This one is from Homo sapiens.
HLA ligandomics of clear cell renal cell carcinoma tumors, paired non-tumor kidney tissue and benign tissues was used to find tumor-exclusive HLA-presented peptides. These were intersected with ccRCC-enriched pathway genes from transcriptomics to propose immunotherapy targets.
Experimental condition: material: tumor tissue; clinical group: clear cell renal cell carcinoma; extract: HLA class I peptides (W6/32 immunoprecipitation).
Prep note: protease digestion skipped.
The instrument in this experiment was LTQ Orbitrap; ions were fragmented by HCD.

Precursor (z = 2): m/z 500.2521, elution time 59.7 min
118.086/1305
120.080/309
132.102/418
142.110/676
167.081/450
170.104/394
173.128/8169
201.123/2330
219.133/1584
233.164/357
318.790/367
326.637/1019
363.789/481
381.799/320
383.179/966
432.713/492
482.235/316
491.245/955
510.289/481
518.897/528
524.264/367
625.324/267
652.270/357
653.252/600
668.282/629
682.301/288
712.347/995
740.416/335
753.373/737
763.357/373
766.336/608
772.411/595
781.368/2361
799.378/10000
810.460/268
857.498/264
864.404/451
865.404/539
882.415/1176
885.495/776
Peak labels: 118.086 -> y1 +V | 219.133 -> y2 +T | 712.347 -> y6 | 799.378 -> y7 +S | 201.123 -> b2 +SL | 781.368 -> b7 | 882.415 -> b8 +T | 763.357 -> b7-H2O | 864.404 -> b8-H2O | 173.128 -> a2 | 753.373 -> a7 | 491.245 -> prec-H2O++
Candidate: SLSQTTYTV
Conf.: 95%
Molecular formula: C43H70N10O17 | Theoretical neutral mass: 998.4920 Da | Precursor mass error: -2.4 ppm | Share of listed intensity explained: 69% | Cleavages seen: 4 of 8 | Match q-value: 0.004 | Protein match: Retrotransposon Gag-like protein 9 (RTL9, Q8NET4) | Residues: 1002-1010 | Neutral mass: 998.490 Da